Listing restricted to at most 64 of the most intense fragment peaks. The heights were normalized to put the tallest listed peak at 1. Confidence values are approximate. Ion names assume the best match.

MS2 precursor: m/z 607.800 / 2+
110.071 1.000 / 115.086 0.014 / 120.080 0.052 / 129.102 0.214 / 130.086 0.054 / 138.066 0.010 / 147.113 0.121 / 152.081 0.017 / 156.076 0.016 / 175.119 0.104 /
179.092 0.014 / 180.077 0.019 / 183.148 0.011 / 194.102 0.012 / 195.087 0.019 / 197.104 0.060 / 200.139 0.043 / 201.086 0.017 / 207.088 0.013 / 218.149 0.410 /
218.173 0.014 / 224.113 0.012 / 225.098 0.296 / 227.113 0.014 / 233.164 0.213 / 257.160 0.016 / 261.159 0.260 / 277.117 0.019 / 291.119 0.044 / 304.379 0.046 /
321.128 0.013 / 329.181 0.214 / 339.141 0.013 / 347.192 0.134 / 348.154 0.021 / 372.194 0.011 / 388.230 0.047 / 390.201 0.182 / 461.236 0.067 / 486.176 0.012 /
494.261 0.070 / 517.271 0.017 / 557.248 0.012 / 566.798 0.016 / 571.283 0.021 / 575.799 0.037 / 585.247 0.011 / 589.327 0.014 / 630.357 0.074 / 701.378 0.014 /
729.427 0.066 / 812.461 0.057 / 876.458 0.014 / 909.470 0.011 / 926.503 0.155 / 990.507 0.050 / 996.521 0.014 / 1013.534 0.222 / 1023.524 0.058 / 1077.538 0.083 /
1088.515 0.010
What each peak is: y1 +R = 175.119, y3 +NV = 388.230, y4 +E = 517.271, y5 +L = 630.357, y6 +V = 729.427, y7 +M[Oxidation] = 876.458, y8 +N = 990.507, y9 +S = 1077.538, b2 +HS = 225.098, b3 +N = 339.141, b4 +M[Oxidation] = 486.176, b5 +V = 585.247, y2-NH3 = 257.160, y7-CH4SO = 812.461, y8-CH4SO = 926.503, y9-CH4SO = 1013.534, b2-H2O = 207.088, b3-H2O = 321.128, a2 = 197.104, a5 = 557.248, precursor-CH4SO 2+ = 575.799, immonium H = 110.071
Possible sequences:
#1 HSNM[Oxidation]VLENVR (high)
Elemental formula: C49H83N17O17S
Calculated mass: 1213.5874 Da
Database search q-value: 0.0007
Residues whose order the peaks leave open: N8-V9

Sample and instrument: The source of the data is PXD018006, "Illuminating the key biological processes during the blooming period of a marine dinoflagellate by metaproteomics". Origin (species): Prorocentrum donghaiense. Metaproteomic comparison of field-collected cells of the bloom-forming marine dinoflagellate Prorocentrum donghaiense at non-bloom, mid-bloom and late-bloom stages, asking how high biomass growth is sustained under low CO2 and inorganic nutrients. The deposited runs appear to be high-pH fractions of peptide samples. Recorded for this sample: material: cells (field phytoplankton); setting: coastal sea, dinoflagellate bloom area; extract: tryptic peptides, high-pH reversed-phase fraction. Protease for the digest: trypsin. Instrument used: Q Exactive HF. Fragmentation used: HCD.